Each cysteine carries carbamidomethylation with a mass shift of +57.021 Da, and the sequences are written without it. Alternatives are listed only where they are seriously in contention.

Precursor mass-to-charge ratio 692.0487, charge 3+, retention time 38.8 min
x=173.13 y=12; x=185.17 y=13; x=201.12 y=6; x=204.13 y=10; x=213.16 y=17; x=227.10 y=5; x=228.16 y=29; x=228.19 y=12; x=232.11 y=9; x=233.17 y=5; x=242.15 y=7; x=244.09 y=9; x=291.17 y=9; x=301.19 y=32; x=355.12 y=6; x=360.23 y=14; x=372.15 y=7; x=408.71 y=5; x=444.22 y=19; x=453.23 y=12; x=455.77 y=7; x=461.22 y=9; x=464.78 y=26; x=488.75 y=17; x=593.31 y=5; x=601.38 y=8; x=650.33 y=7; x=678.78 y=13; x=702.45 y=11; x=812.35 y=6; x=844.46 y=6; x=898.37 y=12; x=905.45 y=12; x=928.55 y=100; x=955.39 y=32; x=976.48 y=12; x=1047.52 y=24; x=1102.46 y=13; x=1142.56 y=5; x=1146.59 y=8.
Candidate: VHEQVGPSAAAVPETLLSLR
Match probability: 90%
Alternatives: none
Explained intensity: 52%
Cleavages seen: 7 of 19
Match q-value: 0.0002
Species: Equus caballus
Observed mass: 2073.124 Da
Residues whose order the peaks leave open: V1-V5, P7-A9, P13-E14, T15-R20
Fragment annotation: internal-LS-28 = 173.13, internal-LS = 201.12, internal-PE = 227.10, internal-AAV = 242.15, b8-18^2 = 408.71, b9-18^2 = 444.22, b9^2 = 453.23, y8-18^2 = 455.77, y8^2 = 464.78, b10^2 = 488.75, b5 = 593.31, b6 = 650.33, y6 = 702.45, b9 = 905.45, y8 = 928.55, b10 = 976.48, b11 = 1047.52, b12 = 1146.59

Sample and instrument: The sample is from Equus caballus. The sample: material: spermatozoa (semen pellet). The peptides result from digestion with trypsin. Instrument = Q Exactive HF; fragmentation = HCD.